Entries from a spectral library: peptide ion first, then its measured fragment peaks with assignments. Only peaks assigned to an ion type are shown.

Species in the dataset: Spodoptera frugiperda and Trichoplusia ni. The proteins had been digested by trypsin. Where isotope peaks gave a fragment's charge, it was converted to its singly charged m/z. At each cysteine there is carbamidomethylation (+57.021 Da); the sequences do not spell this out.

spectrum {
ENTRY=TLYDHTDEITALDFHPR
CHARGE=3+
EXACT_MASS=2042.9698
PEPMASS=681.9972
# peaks
120.081; 14 <F immonium>
175.118; 9 <y1>
187.144; 57 <a2>
215.139; 34 <b2>
272.171; 41 <y2>
409.238; 15 <y3>
556.301; 59 <y4>
671.328; 85 <y5>
784.411; 61 <y6>
855.449; 44 <y7>
956.487; 70 <y8>
975.402; 100 <b8>
1171.530; 16 <b10-H2O>
}
Match probability: 0.99

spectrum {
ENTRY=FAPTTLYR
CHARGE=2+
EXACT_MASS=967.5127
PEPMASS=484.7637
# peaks
120.081; 25 <F immonium>
136.075; 3 <Y immonium>
169.097; 1 <int(AP)>
171.114; 7 <int(PT-CO)>
175.120; 4 <y1>
181.096; 1 <int(PT-H2O)>
191.118; 18 <a2>
199.108; 5 <int(PT)>
219.113; 6 <b2>
366.707; 1 <y6-H2O^2>
451.267; 4 <y3>
552.316; 29 <y4>
635.353; 1 <y5-H2O>
653.363; 38 <y5>
750.415; 100 <y6>
821.450; 4 <y7>
}
Match probability: 0.99